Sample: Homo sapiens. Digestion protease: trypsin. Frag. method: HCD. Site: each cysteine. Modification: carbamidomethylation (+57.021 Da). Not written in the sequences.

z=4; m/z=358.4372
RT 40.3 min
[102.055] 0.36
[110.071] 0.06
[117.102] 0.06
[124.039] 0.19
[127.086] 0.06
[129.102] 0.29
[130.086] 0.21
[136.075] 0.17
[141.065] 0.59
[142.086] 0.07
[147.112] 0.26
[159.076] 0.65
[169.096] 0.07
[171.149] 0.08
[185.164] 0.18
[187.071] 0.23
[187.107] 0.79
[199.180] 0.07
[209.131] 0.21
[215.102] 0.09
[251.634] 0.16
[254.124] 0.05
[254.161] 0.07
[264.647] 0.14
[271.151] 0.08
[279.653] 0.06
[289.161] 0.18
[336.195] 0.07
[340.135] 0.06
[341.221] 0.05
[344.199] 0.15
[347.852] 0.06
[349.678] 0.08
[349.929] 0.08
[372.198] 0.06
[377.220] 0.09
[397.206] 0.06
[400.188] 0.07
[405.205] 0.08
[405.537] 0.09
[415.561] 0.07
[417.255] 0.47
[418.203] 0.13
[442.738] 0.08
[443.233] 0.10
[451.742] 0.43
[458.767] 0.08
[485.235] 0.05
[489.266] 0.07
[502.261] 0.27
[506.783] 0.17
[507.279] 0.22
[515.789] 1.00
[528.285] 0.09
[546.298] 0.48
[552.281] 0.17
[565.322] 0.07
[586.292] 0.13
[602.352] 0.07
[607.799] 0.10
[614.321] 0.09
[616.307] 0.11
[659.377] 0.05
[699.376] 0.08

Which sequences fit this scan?
1) GEDVNRTLEGGRK (near certain)

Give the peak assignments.
ion	m/z
y1	147.112
y4	417.255
y4++	209.131
y5	546.298
y6	659.377
y8++	458.767
y9++	515.789
y9+++	344.199
y10++	565.322
y10+++	377.220
y11+++	415.561
b2	187.071
y1-H2O	129.102
y1-NH3	130.086
y5-H2O	528.285
y5-H2O++	264.647
y9-H2O++	506.783
y9-NH3++	507.279
y11-NH3++	614.321
a2	159.076
int. DV-CO	187.107
int. DV	215.102
int. NR	271.151
int. NRT	372.198
immonium E	102.055

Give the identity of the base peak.
The ion y9++ accounts for m/z 515.789: the last 9 residues (NRTLEGGRK), charge 2+.